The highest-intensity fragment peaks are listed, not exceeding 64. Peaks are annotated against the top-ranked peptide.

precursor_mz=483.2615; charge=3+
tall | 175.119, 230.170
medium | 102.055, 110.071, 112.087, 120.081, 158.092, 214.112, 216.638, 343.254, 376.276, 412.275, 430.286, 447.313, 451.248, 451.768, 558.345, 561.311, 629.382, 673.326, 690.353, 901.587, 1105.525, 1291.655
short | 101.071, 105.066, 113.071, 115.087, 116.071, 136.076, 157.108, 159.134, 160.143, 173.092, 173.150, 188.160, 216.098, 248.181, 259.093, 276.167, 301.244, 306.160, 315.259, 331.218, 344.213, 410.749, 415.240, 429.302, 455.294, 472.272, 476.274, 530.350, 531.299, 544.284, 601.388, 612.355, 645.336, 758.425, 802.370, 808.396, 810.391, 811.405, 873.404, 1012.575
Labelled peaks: 175.119 y1, 331.218 y2, 216.638 y3²⁺, 561.311 y4, 690.353 y5, 1105.525 y9, 343.254 b1, 430.286 b2, 558.345 b3, 629.382 b4, 758.425 b5, 157.108 y1-H2O, 158.092 y1-NH3, 415.240 y3-NH3, 544.284 y4-NH3, 673.326 y5-NH3, 802.370 y6-NH3, 873.404 y7-NH3, 412.275 b2-H2O, 612.355 b4-NH3, 315.259 a1, 530.350 a3, 601.388 a4, 216.098 internal-SQ, 259.093 internal-EE, 101.071 imm Q, 102.055 imm E, 112.087 imm R-NH3, 230.170 intact tag
Sequences that fit: {"(+229.16)-LSQAEEETRR": "99%"}
Formula: C56[13C]4H103N18[15N]O22
Intensity explained: 61%
Bonds covered: 9 of 9
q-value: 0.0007

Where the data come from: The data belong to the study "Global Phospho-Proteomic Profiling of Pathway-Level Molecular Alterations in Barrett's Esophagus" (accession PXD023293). Sample source (organism): Homo sapiens. The sample: material: esophageal biopsy; multiplexed: Barrett's esophagus, paired adjacent normal and non-Barrett's control biopsies. Proteolysis: trypsin. Tandem mass spectra were obtained on Q Exactive HF-X. Note that fragments of known charge are reported as if singly charged.